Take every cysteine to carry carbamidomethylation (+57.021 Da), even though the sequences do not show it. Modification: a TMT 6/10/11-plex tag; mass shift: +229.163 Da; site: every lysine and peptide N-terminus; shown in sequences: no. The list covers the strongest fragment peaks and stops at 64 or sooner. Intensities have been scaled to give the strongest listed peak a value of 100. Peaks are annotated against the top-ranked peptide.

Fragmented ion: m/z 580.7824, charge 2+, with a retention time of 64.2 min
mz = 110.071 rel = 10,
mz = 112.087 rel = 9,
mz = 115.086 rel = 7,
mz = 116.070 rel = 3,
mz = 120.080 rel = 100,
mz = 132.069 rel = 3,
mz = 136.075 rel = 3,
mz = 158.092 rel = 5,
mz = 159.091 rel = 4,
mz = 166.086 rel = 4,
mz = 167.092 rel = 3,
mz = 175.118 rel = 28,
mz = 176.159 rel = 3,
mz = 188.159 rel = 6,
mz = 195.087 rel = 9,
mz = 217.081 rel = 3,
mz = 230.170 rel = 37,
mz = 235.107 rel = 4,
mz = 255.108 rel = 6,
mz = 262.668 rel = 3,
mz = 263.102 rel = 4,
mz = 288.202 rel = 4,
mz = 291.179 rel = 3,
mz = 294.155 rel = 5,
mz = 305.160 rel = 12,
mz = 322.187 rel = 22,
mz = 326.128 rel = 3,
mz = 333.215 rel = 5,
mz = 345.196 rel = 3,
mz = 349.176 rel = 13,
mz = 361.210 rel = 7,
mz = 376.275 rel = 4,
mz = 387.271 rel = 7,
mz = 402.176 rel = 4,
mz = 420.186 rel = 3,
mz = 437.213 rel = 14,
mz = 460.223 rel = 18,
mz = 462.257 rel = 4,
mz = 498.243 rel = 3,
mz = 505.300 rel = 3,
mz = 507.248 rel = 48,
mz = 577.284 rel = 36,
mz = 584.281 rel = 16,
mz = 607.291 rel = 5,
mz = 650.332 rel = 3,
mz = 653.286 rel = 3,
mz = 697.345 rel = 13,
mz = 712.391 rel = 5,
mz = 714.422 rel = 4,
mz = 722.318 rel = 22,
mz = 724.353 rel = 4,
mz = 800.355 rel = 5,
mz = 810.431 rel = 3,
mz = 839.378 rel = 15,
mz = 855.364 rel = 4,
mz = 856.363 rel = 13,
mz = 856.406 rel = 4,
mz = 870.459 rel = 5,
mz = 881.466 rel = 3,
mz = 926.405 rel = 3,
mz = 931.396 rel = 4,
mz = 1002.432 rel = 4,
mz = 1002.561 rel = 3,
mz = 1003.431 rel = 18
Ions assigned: 112.087: Imm-R-17, 120.080: Imm-F, 166.086: y1, 230.170: whole tag, 305.160: y2-17, 322.187: y2, 333.215: a1, 361.210: b1, 420.186: y3-17, 437.213: y3, 462.257: b2, 498.243: b6(2+), 577.284: b3, 584.281: y4, 724.353: b4, 800.355: y6, 839.378: b5
Ranked matches:
1. MTDFDRF 0.99
PTMs: only the fixed ones
Precursor error: -2.8 ppm
Matched intensity: 47%
Bonds covered: 6 of 6
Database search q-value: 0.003
Source protein: Large ribosomal subunit protein eL14 (RPL14, P50914)
Residues: 104-110
Measured neutral mass: 1159.550 Da

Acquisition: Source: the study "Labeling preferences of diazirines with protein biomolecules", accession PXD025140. Sampled organism(s): Homo sapiens. Sample conditions: strain: SK-N-SH; material: cells; extract: streptavidin enrichment of probe-labelled proteins, tryptic peptides; fraction: fraction 3. Proteins were cut into peptides with trypsin. Tandem mass spectra were obtained on Orbitrap Fusion by means of HCD fragmentation.